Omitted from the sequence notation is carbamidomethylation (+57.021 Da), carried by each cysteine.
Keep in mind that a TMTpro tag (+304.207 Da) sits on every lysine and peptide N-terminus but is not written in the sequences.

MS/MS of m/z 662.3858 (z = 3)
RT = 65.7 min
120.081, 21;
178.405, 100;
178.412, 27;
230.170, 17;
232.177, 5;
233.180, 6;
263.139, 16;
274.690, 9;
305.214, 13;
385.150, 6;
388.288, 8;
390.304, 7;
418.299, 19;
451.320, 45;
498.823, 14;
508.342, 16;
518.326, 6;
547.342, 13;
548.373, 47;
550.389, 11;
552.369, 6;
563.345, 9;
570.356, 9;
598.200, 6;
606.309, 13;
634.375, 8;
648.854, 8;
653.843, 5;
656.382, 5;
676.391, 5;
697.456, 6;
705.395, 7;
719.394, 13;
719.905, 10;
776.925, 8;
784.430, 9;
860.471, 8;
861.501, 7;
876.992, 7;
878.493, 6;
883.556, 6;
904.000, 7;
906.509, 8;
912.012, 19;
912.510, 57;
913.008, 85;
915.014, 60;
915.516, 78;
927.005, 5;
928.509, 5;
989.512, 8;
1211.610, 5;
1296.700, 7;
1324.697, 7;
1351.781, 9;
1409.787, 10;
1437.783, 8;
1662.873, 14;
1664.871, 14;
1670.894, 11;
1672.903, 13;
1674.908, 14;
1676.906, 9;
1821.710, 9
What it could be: no reliable match
Precursor neutral mass: 1984.136 Da

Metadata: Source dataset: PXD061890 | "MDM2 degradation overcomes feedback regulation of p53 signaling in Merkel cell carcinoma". Species: Homo sapiens. Cleavage enzyme: trypsin. Instrument: Orbitrap Fusion Lumos, HCD.